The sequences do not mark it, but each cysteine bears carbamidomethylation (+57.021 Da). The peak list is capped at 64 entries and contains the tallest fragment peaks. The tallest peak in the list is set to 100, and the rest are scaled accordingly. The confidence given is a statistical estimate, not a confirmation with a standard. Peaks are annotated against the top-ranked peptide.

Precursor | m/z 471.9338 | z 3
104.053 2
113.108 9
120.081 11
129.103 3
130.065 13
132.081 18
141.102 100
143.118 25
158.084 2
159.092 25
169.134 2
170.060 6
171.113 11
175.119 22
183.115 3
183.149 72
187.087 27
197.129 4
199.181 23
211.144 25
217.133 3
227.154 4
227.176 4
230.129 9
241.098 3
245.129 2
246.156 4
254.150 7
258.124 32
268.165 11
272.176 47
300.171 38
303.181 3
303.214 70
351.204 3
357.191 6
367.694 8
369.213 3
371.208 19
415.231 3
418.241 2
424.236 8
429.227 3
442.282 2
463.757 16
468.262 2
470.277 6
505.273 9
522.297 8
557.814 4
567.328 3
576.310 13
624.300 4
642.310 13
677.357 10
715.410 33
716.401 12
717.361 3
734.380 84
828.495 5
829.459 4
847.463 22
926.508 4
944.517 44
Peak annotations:
y1+ +R: 175.119
y2+ +K: 303.214
y3+ +D: 418.241
y4+ +S: 505.273
y5+ +A: 576.310
y6+ +T: 677.357
y7+ +G: 734.380
y7++: 367.694
y8+ +I: 847.463
y8++: 424.236
y9+ +P: 944.517
y10++ +V: 522.297
y11++ +A: 557.814
b2+ +LW: 300.171
b3+ +A: 371.208
b4+ +V: 470.277
b5+ +P: 567.328
y8-H2O+: 829.459
y8-H2O++: 415.231
y9-H2O+: 926.508
y9-H2O++: 463.757
a2+: 272.176
a4+: 442.282
AV-CO internal: 143.118
VP-CO internal: 169.134
AV internal: 171.113
PI-CO internal: 183.149
VP internal: 197.129
PI internal: 211.144
WA-CO internal: 230.129
WA internal: 258.124
AVP internal: 268.165
WAV internal: 357.191
PIGT internal: 369.213
immonium W: 159.092
Best hit: LWAVPIGTASDKR
Match probability: 99%
Modified residues: none
Molecular formula: C64H104N18O18
Bonds covered: 11 of 12
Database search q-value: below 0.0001
Source protein: Pyrrolo-quinoline quinone (Pden_2426, A1B4R9)
Residues: 89-101
Protein's organism: Paracoccus denitrificans
Measured neutral mass: 1412.780 Da

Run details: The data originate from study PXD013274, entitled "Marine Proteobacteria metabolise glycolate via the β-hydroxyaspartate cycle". In terms of species, the sample is from Paracoccus denitrificans PD1222. Experimental condition: strain: PD1222; material: cells; time: mid-exponential phase; extract: SDS lysate, tryptic peptides (SP3). Proteolysis was carried out with trypsin. The experiment used Q Exactive as its mass spectrometer.